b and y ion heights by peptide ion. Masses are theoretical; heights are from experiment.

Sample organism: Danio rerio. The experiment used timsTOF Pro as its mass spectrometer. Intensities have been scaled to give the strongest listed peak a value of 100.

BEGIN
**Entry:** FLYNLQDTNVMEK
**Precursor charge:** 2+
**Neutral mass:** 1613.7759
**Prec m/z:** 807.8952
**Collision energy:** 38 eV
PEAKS
261.160 [73] (b2) | 276.155 [53] (y2)
407.196 [54] (y3) | 424.223 [17] (b3)
506.264 [9] (y4) | 538.266 [43] (b4)
620.307 [50] (y5) | 651.350 [71] (b5)
721.355 [41] (y6) | 779.409 [17] (b6)
836.382 [37] (y7) | 894.436 [25] (b7)
964.440 [100] (y8) | 995.483 [8] (b8)
1077.525 [31] (y9) | 1191.567 [28] (y10)
1354.631 [28] (y11)
END

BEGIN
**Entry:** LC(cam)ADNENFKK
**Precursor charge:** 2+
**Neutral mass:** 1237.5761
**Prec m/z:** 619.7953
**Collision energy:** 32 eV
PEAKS
274.122 [61] (b2) | 275.208 [71] (y2)
345.159 [86] (b3) | 422.276 [43] (y3)
460.186 [100] (b4) | 536.319 [59] (y4)
574.229 [41] (b5) | 665.362 [96] (y5)
779.405 [69] (y6) | 894.432 [78] (y7)
964.383 [37] (b8) | 965.469 [22] (y8)
1125.499 [20] (y9)
END

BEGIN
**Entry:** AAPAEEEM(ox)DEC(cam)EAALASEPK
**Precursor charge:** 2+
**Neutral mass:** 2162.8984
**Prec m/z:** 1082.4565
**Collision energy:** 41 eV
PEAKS
244.166 [74] (y2) | 373.208 [31] (y3)
440.214 [81] (b5) | 460.240 [100] (y4)
531.277 [79] (y5) | 569.257 [19] (b6)
644.361 [43] (y6) | 698.299 [12] (b7)
715.398 [44] (y7) | 786.436 [12] (y8)
845.335 [12] (b8) | 915.478 [31] (y9)
960.362 [28] (b9) | 1089.404 [12] (b10)
END

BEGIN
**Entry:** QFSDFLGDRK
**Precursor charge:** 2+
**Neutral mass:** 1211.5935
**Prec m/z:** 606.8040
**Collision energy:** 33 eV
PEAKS
303.214 [57] (y2) | 418.241 [37] (y3)
475.262 [77] (y4) | 478.193 [68] (b4)
588.346 [12] (y5) | 735.415 [52] (y6)
738.346 [100] (b6) | 850.442 [43] (y7)
937.474 [29] (y8) | 1084.542 [15] (y9)
END

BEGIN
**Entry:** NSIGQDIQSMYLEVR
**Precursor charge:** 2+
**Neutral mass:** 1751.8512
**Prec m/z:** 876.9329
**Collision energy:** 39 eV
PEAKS
202.082 [99] (b2) | 274.187 [54] (y2)
315.166 [84] (b3) | 372.188 [95] (b4)
403.230 [93] (y3) | 500.246 [77] (b5)
516.314 [59] (y4) | 615.273 [28] (b6)
679.377 [100] (y5) | 728.357 [45] (b7)
810.418 [78] (y6) | 856.416 [14] (b8)
897.450 [28] (y7) | 943.448 [80] (b9)
1025.508 [80] (y8) | 1074.488 [38] (b10)
1138.593 [14] (y9) | 1253.620 [46] (y10)
1381.678 [12] (y11) | 1438.699 [14] (y12)
1638.816 [14] (y14)
END

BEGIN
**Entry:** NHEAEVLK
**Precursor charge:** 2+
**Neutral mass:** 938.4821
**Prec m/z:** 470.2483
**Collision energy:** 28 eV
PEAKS
252.109 [41] (b2) | 260.197 [11] (y2)
359.265 [24] (y3) | 381.152 [35] (b3)
452.189 [28] (b4) | 488.308 [7] (y4)
559.345 [28] (y5) | 581.231 [100] (b5)
680.300 [45] (b6) | 688.388 [34] (y6)
793.384 [12] (b7)
END

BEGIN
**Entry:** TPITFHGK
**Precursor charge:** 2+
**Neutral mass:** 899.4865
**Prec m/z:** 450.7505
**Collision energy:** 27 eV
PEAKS
204.134 [13] (y2) | 312.192 [40] (b3)
341.193 [64] (y3) | 413.239 [100] (b4)
488.262 [49] (y4) | 560.308 [46] (b5)
589.309 [53] (y5) | 702.393 [39] (y6)
754.388 [44] (b7) | 799.446 [22] (y7)
END

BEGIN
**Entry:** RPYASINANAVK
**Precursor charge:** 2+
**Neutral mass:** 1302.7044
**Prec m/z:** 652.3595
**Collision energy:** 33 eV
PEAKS
246.181 [100] (y2) | 254.161 [68] (b2)
317.218 [20] (y3) | 417.224 [36] (b3)
431.261 [85] (y4) | 488.262 [49] (b4)
502.298 [59] (y5) | 575.294 [48] (b5)
616.341 [20] (y6) | 688.378 [59] (b6)
802.421 [69] (b7) | 816.457 [27] (y8)
873.458 [37] (b8) | 987.501 [32] (b9)
1050.558 [11] (y10) | 1058.538 [88] (b10)
1147.611 [42] (y11) | 1157.606 [22] (b11)
END